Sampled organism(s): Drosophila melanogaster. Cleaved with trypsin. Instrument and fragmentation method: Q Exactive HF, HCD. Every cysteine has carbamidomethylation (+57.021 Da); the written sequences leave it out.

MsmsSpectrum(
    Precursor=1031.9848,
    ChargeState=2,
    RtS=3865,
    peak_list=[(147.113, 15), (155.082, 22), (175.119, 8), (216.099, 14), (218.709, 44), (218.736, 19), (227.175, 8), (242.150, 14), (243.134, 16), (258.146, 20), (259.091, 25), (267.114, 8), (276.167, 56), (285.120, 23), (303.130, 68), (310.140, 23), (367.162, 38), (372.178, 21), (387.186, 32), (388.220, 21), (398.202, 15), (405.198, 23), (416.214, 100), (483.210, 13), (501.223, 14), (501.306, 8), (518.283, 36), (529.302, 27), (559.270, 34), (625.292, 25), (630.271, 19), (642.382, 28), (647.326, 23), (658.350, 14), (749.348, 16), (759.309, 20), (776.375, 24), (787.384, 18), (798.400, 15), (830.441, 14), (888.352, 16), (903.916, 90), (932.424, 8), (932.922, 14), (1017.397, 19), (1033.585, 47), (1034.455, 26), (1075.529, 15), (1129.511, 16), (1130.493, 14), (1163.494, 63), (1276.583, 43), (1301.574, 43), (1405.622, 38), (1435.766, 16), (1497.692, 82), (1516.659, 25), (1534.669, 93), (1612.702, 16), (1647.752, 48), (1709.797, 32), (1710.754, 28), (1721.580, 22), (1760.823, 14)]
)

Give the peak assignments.
416.214 -> b4, 1534.669 -> y12, 303.130 -> b3, 1163.494 -> y9, 1647.752 -> y13, 1276.583 -> y10, 1405.622 -> y11, 518.283 -> y4, 387.186 -> y3-H2O, 529.302 -> b5, 1034.455 -> y8, 259.091 -> int EE, 1516.659 -> y12-H2O, 776.375 -> y6, 285.120 -> b3-H2O, 405.198 -> y3, 647.326 -> y5, 388.220 -> a4, 372.178 -> int IEE, 258.146 -> y2-H2O, 787.384 -> b7, 243.134 -> int IE, 398.202 -> b4-H2O, 147.113 -> y1, 216.099 -> int SQ, 501.223 -> int EEIE, 1760.823 -> y14, 242.150 -> int QL, 227.175 -> int LI, 501.306 -> a5

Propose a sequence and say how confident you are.
SSQLIEEIEEEEEIEEK
Estimated confidence: near certain

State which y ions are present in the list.
y1, y3, y4, y5, y6, y8, y9, y10, y11, y12, y13 and y14.

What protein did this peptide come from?
Titin (sls, Q9I7U4), residues 7368 to 7384.

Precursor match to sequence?
From the calculated m/z, 1031.9812, an error of +3.5 ppm follows.

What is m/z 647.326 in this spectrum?
The ion y5 accounts for m/z 647.326: the last 5 residues (EIEEK), charge 1+.